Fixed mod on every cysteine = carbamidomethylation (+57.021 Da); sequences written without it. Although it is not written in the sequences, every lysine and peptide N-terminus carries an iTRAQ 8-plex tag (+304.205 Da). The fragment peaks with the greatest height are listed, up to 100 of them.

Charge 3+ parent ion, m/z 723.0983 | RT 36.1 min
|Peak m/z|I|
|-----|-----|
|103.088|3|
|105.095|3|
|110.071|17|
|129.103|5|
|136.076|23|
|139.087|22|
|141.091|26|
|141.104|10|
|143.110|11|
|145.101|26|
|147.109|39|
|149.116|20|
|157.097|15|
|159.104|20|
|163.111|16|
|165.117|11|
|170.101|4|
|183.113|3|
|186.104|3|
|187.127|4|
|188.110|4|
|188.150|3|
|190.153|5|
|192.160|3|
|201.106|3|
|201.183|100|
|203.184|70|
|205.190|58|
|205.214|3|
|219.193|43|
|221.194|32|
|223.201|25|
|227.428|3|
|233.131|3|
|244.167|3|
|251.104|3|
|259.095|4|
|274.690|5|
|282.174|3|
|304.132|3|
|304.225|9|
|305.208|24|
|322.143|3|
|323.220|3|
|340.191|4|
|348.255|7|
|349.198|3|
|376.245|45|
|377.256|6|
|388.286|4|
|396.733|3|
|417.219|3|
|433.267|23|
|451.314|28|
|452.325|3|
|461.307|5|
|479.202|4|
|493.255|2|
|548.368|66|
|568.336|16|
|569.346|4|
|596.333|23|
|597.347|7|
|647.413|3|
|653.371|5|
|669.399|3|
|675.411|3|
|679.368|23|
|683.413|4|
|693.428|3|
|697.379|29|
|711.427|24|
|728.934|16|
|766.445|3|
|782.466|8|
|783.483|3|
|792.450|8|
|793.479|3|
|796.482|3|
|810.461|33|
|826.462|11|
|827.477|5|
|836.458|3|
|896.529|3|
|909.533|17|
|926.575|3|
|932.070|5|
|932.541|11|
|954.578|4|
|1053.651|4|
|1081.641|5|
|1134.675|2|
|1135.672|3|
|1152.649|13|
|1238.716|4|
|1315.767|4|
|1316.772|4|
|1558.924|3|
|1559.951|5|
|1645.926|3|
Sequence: AGYTLVKDYPK [99%]
Formula: C80[13C]21H163N22[15N]3O26; Theoretical neutral mass: 2166.2817 Da; Intensity explained: 33%
Assignments: 548.368 -> y2+; 376.245 -> b1+; 810.461 -> b5+; 697.379 -> b4+; 451.314 -> y1+; 711.427 -> y3+; 433.267 -> b2+; 679.368 -> b4-H2O+; 136.076 -> imm(Y); 596.333 -> b3+; 909.533 -> b6+; 728.934 -> b8++; 568.336 -> a3+; 826.462 -> y4+; 792.450 -> b5-H2O+; 782.466 -> a5+; 348.255 -> a1+; 274.690 -> y2++; 896.529 -> y10++

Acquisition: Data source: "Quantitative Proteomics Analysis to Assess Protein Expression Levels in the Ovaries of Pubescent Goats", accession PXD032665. The sample derives from Capra hircus. Sample conditions: strain: Anhui white goat; material: ovary; itraq mix: prepubertal and pubertal ovaries. The proteins underwent trypsin digestion. Acquisition instrument: Q Exactive HF.